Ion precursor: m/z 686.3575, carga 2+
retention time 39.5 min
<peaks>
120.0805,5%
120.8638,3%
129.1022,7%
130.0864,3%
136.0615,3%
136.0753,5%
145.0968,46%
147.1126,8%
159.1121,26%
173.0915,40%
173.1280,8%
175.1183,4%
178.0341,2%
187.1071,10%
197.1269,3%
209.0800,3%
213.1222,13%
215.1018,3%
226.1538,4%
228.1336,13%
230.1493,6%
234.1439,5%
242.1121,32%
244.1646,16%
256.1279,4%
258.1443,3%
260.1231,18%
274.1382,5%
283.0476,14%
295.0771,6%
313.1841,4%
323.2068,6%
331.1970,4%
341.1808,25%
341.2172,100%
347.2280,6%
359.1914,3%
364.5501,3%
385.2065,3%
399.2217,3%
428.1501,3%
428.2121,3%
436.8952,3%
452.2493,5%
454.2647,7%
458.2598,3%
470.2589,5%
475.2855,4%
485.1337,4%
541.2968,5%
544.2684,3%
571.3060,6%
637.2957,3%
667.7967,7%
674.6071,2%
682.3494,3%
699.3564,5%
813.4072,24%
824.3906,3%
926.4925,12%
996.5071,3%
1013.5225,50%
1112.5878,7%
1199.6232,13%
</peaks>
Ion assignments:
y3 341.22
y9 1013.52
a2 145.10
b2 173.09
b3-H2O 242.11
int(SV-CO) 159.11
b4-H2O 341.18
y7 813.41
b3 260.12
y2 244.16
int(IN) 228.13
y11 1199.62
y8 926.49
int(SV) 187.11
y1 147.11
y1-H2O 129.10
y10 1112.59
y5 571.31
y3-H2O 323.21
int(SVS) 274.14
y4-H2O 452.25
b6-H2O 541.30
y4 470.26
a4 331.20
y2-H2O 226.15
int(SVS-H2O) 256.13
b4 359.19
b5-H2O 428.21
int(ASV) 258.14
y1-NH3 130.09
Interpretation: TASVSINQTEPPK (confidence 99%)
Calculated mass: 1370.7042 Da | Matched intensity: 77% | Cleavages seen: 10 of 12 | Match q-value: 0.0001 | Protein's organism: Homo sapiens | Residues whose order the peaks leave open: T1-A2, N7-Q8

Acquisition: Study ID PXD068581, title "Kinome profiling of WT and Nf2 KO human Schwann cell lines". organism=Homo sapiens. Experimental condition: strain: hTERT ipn02.3 2lambda Schwann cell line; material: cultured Schwann cells; genotype: NF2 knockout; clone: NF2 knockout clone 3; medium: DMEM with 10% fetal bovine serum; extract: multiplexed kinase inhibitor bead (MIB) enrichment. Protease: trypsin. Setup: Q Exactive HF, HCD.